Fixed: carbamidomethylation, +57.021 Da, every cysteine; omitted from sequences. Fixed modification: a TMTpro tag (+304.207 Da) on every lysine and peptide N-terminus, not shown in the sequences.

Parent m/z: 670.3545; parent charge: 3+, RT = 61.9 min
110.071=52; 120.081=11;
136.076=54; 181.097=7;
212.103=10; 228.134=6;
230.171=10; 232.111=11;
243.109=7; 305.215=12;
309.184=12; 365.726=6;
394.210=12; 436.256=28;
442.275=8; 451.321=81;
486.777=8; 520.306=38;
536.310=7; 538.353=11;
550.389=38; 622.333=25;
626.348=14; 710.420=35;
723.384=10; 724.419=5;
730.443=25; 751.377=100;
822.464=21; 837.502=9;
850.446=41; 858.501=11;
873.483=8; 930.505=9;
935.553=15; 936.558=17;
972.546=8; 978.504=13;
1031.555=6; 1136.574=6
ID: MWEVQTGYCVK
Reliability: 0.99
Other candidates: none found
Modifications: only the fixed ones | Formula: C78[13C]14H143N17[15N]4O24S2 | Monoisotopic mass: 2008.0407 Da | Intensity explained: 59% | Bond coverage: 10 of 10 | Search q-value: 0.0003 | Source protein: Platelet-activating factor acetylhydrolase IB subunit beta (PAFAH1B1, P43034) | Location: 218-228 | Protein's organism: Homo sapiens | Order taken from the database: none
Matched peaks: 451.32 y1; 550.39 y2; 710.42 y3; 873.48 y4; 930.51 y5; 1031.56 y6; 436.26 b1; 622.33 b2; 751.38 b3; 850.45 b4; 978.50 b5; 1136.57 b7; 723.38 a3; 228.13 VQ internal; 136.08 imm(Y); 305.22 cleaved tag
Looks chimeric with: YSAPVIHVLDASK (3+, m/z 670.06): 538.35 y2; 626.35 b3; 724.42 y4; 822.46 b5; 837.50 y5; 935.55 b6

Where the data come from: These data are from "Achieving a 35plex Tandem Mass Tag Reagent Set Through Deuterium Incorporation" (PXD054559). The material is from Homo sapiens. Conditions of this sample: material: cells. Peptides were produced with trypsin as the protease. Note that fragmentation was by HCD.